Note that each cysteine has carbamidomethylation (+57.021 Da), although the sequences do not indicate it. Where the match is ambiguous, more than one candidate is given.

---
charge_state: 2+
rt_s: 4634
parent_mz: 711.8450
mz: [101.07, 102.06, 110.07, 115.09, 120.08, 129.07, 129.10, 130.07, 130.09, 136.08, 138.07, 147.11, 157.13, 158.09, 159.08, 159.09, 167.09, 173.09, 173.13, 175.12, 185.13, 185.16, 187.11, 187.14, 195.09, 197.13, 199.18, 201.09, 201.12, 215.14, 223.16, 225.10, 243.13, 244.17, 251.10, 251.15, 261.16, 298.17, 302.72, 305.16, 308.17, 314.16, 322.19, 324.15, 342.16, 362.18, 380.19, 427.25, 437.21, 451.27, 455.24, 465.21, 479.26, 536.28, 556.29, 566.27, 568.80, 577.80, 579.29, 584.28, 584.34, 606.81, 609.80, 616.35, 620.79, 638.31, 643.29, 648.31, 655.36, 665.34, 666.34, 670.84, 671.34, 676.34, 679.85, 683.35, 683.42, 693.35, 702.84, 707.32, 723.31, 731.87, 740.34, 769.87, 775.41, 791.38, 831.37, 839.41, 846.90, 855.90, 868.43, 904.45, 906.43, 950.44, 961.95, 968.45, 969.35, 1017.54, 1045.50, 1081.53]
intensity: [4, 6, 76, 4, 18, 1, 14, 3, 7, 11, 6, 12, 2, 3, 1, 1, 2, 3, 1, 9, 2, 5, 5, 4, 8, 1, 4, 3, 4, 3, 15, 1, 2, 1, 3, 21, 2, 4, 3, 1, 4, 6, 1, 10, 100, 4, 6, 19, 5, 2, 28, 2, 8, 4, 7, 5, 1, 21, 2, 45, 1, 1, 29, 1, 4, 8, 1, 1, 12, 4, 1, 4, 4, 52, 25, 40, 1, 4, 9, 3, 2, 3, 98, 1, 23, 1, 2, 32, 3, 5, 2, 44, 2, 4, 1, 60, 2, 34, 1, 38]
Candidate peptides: {"FGHLEVPSSM[Oxidation]FR": 0.99}
Modified residues: oxidation on M10; Chemical formula: C64H95N17O18S; Precursor error: -0.5 ppm; Share of listed intensity explained: 85%; Bond coverage: 9 of 11; Source protein: Lactoperoxidase (LPO, P22079); Location: 466-477; Observed mass: 1421.675 Da; Residues the ladder does not order: S8-M10
Assigned peaks:
imm. E	102.06
imm. H	110.07
imm. F	120.08
y1-17	158.09
internal GH-28	167.09
y1	175.12
internal GH	195.09
internal VP	197.13
internal LE-28	215.14
internal HL-28	223.16
internal LE	243.13
internal HL	251.15
y2-17	305.16
internal GHL	308.17
a3	314.16
y2	322.19
b3-18	324.15
b3	342.16
internal HLE-18	362.18
internal HLE	380.19
a4	427.25
internal GHLE	437.21
b4	455.24
internal HLEV	479.26
a5	556.29
b5-18	566.27
y10-64^2+	577.80
y5-64	579.29
b5	584.28
y10^2+	609.80
y11^2+	638.31
y5	643.29
a6	655.36
b6-18	665.34
y6-64	676.34
parent-64^2+	679.85
b6	683.35
parent-18^2+	702.84
y6-17	723.31
y6	740.34
y7-64	775.41
y7	839.41
y8-64	904.45
y8-18	950.44
y8	968.45
y9-64	1017.54
y9	1081.53

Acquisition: The sample analysed here came from Homo sapiens. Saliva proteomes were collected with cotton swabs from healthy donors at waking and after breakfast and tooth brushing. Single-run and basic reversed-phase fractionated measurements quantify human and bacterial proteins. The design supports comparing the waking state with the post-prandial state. Sample details: material: saliva; clinical group: healthy; fraction: 7. Digest: trypsin. Ion dissociation was performed by HCD.